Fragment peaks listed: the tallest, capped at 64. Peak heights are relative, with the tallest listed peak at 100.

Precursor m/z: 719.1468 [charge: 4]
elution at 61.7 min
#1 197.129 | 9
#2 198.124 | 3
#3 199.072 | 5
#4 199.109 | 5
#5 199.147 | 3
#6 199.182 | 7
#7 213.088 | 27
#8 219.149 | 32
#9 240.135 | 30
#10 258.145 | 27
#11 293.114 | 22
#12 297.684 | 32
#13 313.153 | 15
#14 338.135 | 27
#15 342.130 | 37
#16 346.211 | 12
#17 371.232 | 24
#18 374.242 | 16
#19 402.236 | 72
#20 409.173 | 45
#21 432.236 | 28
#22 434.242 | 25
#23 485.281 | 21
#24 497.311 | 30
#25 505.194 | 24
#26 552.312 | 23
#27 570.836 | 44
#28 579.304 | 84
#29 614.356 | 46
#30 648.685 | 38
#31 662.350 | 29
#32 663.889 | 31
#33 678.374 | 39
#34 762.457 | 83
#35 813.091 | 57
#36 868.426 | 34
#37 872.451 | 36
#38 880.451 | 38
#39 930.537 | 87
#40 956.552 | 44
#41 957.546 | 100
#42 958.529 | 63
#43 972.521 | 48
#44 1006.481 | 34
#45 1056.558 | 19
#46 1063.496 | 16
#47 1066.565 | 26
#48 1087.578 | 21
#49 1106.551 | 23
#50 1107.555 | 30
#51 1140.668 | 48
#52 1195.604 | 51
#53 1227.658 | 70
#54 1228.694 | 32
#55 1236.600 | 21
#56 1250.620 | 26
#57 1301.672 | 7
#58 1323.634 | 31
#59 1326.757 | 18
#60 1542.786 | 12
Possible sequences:
* ASKPLPPAPAPDEYLVSPITGEKIPASK	strong, 90%
Modified residues: none; Chemical formula: C132H213N31O40; Monoisotopic mass: 2872.5586 Da; Precursor error: -0.2 ppm; Intensity explained: 46%; Protein: Splicing factor 3A subunit 1 (Sf3a1, Q8K4Z5); Residues: 395-422; Order not fixed by the main ion series: A1-L5, P9-A10, P11-L15, P18-I19, T20-I24, P25-K28
Peak assignments: internal APA 240.135 | b6++ 297.684 | internal PDE 342.130 | b7++ 346.211 | internal EKI 371.232 | y4 402.236 | internal PPAPA 434.242 | b5 497.311 | internal PDEY 505.194 | y11++ 570.836 | y12++ 614.356 | y18+++ 648.685 | y13++ 663.889 | b8 762.457 | b10 930.537 | parent+++ 958.529 | b19++ 972.521 | y20++ 1056.558 | b22-NH3++ 1107.555 | y11 1140.668 | b24-H2O++ 1227.658 | y13 1326.757

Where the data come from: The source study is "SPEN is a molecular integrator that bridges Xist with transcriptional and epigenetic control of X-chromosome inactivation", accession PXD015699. The sample was sourced from Mus musculus. Recorded for this sample: material: nuclear extract; extract: GFP-trap immunoprecipitate. The protease here was trypsin. Instrument and fragmentation method: Q Exactive HF-X, HCD.